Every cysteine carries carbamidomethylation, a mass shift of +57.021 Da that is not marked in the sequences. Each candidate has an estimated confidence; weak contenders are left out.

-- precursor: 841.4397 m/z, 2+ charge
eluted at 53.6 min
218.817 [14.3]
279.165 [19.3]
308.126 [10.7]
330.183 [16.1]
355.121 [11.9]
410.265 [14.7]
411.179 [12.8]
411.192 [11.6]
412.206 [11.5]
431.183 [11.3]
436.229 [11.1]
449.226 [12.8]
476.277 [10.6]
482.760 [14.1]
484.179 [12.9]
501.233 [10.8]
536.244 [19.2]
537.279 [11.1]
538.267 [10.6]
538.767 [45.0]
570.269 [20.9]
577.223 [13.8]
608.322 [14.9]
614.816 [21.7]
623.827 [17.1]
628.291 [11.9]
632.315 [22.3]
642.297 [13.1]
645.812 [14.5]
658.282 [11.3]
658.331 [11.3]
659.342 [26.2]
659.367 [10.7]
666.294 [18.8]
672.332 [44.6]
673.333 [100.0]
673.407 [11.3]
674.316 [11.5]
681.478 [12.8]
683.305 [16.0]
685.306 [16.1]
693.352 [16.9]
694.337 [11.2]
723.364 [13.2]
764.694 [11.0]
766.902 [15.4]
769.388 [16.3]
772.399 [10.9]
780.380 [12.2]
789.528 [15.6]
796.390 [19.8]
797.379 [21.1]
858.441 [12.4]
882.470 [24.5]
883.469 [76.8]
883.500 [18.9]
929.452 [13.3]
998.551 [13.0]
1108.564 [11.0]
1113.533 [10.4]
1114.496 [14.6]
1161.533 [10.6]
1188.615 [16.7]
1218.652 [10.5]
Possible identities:
1. QHLGATGGPGAQLGASFL	toss-up, 50%
Identified fragments:
y2+ +FL 279.165
b4+ 436.229
b6+ +AT 608.322
b12++ 538.267
b13+ +L 1188.615
b11-H2O+ 929.452
b14-NH3++ 614.816
b16-H2O++ 693.352

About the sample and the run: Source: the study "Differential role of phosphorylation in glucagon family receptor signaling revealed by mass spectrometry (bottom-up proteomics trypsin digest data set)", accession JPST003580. Species sampled: Homo sapiens. Conditions of this sample: strain: FreeStyle 293-F; material: cells; treatment: vehicle (DMSO); time: 10 min. Enzyme used for proteolysis: trypsin.